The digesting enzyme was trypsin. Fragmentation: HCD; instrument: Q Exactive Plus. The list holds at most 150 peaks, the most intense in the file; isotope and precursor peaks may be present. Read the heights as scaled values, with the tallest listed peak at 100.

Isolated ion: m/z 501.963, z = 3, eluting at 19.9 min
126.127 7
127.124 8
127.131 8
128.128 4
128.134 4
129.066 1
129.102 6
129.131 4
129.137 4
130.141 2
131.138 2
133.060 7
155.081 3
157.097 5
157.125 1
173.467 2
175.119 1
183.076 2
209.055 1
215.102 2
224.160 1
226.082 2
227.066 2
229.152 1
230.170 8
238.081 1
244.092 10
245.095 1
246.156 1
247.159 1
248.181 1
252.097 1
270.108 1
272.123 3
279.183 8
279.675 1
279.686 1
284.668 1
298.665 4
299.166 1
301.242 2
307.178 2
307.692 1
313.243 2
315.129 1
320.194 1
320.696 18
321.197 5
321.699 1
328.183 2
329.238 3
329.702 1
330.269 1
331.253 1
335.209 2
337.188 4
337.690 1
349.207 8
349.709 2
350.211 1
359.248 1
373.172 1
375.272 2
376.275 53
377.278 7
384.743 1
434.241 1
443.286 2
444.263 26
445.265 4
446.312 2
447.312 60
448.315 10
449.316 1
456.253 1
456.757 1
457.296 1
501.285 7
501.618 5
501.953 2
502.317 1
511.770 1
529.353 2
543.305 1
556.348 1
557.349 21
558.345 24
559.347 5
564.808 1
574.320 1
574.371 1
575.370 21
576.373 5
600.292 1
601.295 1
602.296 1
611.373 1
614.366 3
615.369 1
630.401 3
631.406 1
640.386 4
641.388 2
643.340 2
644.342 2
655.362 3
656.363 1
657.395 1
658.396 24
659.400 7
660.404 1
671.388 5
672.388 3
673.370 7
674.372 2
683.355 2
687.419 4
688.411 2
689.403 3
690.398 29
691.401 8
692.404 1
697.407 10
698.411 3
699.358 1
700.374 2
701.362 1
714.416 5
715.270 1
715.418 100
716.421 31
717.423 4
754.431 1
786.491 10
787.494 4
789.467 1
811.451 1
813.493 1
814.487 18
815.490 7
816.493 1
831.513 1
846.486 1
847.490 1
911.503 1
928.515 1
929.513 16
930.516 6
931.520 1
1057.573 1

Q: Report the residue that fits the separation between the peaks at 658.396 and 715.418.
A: Taking the difference yields 57.022, in agreement with glycine (G), residue mass 57.021.

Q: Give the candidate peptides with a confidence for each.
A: [TMT6plex]-VDLTGVDQAK[TMT6plex] (99%)

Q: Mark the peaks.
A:
ion	m/z
tag reporter	126.127
tag reporter	127.124
tag reporter	127.131
tag reporter	128.128
tag reporter	128.134
int. GV-CO	129.102
tag reporter	129.131
tag reporter	129.137
tag reporter	130.141
tag reporter	131.138
int. GV	157.097
int. VD	215.102
y2^2	224.160
intact tag	230.170
int. DQ	244.092
int. DQ M+1	245.095
int. GVD	272.123
y3-NH3^2	279.675
a1	301.242
int. DQA	315.129
b1	329.238
y4-NH3^2	337.188
y4-NH3^2 M+1	337.690
y1-NH3	359.248
int. TGVD	373.172
y1	376.275
y1 M+1	377.278
b2	444.263
b2 M+1	445.265
y2	447.312
y2 M+1	448.315
y2 M+2	449.316
a3	529.353
b3	557.349
y3-NH3	558.345
y3-NH3 M+1	559.347
y3	575.370
y3 M+1	576.373
a4	630.401
a4 M+1	631.406
b4-H2O	640.386
b4-H2O M+1	641.388
b4	658.396
b4 M+1	659.400
b4 M+2	660.404
y4-H2O	672.388
y4-NH3	673.370
y4-NH3 M+1	674.372
a5	687.419
y4	690.398
y4 M+1	691.401
y4 M+2	692.404
b5-H2O	697.407
b5-H2O M+1	698.411
b5	715.418
b5 M+1	716.421
b5 M+2	717.423
a6	786.491
a6 M+1	787.494
y5	789.467
b6	814.487
b6 M+1	815.490
b6 M+2	816.493
y6	846.486
y6 M+1	847.490
b7-H2O	911.503
b7	929.513
b7 M+1	930.516
b7 M+2	931.520
b8	1057.573

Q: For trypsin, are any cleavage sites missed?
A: No, none.

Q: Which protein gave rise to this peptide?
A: 60S ribosomal protein L6 (CTHT_0009640, G0S0D6, Chaetomium thermophilum), residues 109 to 118.

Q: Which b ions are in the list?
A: b1, b2, b3, b4, b5, b6, b7 and b8.

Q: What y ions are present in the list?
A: y1, y2, y3, y4, y5 and y6.